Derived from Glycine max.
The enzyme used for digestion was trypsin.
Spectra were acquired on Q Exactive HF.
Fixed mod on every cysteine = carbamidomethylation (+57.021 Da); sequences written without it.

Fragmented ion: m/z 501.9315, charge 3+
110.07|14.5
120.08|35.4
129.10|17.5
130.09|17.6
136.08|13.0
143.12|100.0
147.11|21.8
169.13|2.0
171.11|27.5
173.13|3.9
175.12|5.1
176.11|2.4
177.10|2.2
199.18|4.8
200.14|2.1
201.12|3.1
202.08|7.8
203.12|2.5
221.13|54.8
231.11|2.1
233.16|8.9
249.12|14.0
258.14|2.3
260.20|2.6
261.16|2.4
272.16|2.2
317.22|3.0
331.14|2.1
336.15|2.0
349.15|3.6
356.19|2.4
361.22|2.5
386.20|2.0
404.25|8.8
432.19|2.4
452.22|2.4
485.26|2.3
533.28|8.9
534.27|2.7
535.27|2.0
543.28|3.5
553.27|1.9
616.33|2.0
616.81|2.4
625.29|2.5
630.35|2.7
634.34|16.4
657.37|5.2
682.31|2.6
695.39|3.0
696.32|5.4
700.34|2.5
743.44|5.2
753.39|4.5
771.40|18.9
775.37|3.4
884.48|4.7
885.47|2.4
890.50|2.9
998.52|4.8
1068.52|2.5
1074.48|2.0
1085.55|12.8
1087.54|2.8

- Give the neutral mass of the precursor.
  Neutral mass: 1502.773 Da; formula: (m/z − 1.00728) × 3.

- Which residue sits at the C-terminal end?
  K, that is, lysine.

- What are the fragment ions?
  147.11 (y1 +K), 260.20 (y2 +L), 317.22 (y3 +G), 404.25 (y4 +S), 634.34 (y6 +TE), 771.40 (y7 +H), 386.20 (y7++), 884.48 (y8 +L), 998.52 (y9 +N), 1085.55 (y10 +S), 543.28 (y10++), 616.81 (y11++ +F), 171.11 (b2 +AV), 272.16 (b3 +T), 129.10 (y1-H2O), 130.09 (y1-NH3), 258.14 (y5-H2O++), 616.33 (y6-H2O), 753.39 (y7-H2O), 534.27 (y10-H2O++), 143.12 (a2), 173.13 (int. VT-CO), 201.12 (int. VT), 202.08 (int. SN), 221.13 (int. TF-CO), 231.11 (int. TF-H2O), 249.12 (int. TF), 331.14 (int. FSN-H2O), 336.15 (int. TFS), 349.15 (int. FSN), 452.22 (int. SNLH), 110.07 (immonium H), 120.08 (immonium F)

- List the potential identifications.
  AVTFSNLHTESGLK, secure, 99%

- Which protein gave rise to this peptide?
  Translation elongation factor EF1B beta/delta subunit guanine nucleotide exchange domain-containing protein (GLYMA_13G073200, I1LWB8), residues 2 to 15; number of other genes with the same peptide: 2.

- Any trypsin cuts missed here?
  There are none.